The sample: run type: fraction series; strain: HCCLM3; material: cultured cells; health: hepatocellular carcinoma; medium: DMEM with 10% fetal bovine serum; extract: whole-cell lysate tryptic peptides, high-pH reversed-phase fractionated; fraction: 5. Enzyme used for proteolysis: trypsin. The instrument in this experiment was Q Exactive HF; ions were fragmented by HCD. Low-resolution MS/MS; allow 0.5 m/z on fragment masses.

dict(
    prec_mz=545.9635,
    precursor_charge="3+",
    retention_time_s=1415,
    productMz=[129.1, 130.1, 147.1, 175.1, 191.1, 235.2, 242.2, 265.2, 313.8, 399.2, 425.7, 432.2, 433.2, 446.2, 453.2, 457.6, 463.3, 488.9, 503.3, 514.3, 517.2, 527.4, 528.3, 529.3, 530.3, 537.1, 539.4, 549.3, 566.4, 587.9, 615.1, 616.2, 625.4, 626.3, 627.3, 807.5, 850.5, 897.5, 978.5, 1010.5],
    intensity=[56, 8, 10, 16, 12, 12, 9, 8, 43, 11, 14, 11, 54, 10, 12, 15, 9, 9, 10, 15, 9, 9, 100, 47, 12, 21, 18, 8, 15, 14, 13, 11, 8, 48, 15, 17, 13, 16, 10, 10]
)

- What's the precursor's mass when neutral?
  Neutral mass: 1634.869 Da; formula: (m/z − 1.00728) × 3.

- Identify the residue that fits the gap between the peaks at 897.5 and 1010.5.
  The interval measures 113.0 and matches leucine or isoleucine (L/I), residue mass 113.1.

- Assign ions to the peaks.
  y1 at 175.1 | y4(2+) at 265.2 | y5(2+) at 313.8 | y3 at 432.2 | y8-18(2+) at 433.2 | y10(2+) at 539.4 | y11(2+) at 587.9 | y5 at 626.3 | y5 isotope at 627.3 | b9 at 897.5 | b10 at 1010.5

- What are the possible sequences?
  1) VKPHPPPSGLPPC[+57.0215]PR | 0.99

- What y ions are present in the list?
  y1, y3, y4, y5, y10 and y11.

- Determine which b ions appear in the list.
  b9 and b10.

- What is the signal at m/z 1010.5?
  m/z 1010.5 represents b10, namely the first 10 residues (VKPHPPPSGL), charge 1+.